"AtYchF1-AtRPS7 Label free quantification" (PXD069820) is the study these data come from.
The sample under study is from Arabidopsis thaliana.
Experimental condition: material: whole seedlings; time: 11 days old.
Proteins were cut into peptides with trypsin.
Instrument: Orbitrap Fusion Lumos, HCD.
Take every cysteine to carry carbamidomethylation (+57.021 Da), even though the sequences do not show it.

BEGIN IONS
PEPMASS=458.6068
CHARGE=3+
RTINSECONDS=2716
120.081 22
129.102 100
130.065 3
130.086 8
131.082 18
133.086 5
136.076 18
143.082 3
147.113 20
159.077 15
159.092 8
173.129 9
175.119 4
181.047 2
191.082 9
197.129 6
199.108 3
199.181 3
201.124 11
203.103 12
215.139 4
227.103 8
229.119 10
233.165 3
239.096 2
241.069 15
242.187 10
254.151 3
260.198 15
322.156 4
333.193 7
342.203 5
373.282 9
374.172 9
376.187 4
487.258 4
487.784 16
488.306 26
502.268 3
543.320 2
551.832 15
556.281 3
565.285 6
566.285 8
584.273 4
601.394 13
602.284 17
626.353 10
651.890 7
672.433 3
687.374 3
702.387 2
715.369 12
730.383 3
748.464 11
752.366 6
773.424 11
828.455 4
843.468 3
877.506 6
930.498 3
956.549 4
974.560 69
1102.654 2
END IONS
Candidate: ASLKPEFIDIIK - 0.99
Error: +1.4 ppm | Intensity explained: 76% | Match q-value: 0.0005 | Organism: Arabidopsis thaliana | Cleavage: one end was not made by the enzyme | Order not shown by the fragments: none
Peak assignments:
129.102: y1-18
974.560: y8
488.306: y4
120.081: Imm-F
147.113: y1
131.082: a2
602.284: int(PEFID)
487.784: y8^2
260.198: y2
551.832: y9^2
159.077: b2
601.394: y5
715.369: int(PEFIDI)
773.424: b7
201.124: int(SL)
748.464: y6
626.353: b6
229.119: int(ID)
242.187: y2-18
374.172: int(PEF)
373.282: y3
173.129: int(SL-28)
130.086: y1-17
227.103: int(PE)
651.890: y11^2
877.506: y7
342.203: int(IDI)
956.549: y8-18
487.258: int(PEFI)
376.187: int(FID)
502.268: int(KPEF)
254.151: b3-18
199.108: int(PE-28)
1102.654: y9
543.320: y9-17^2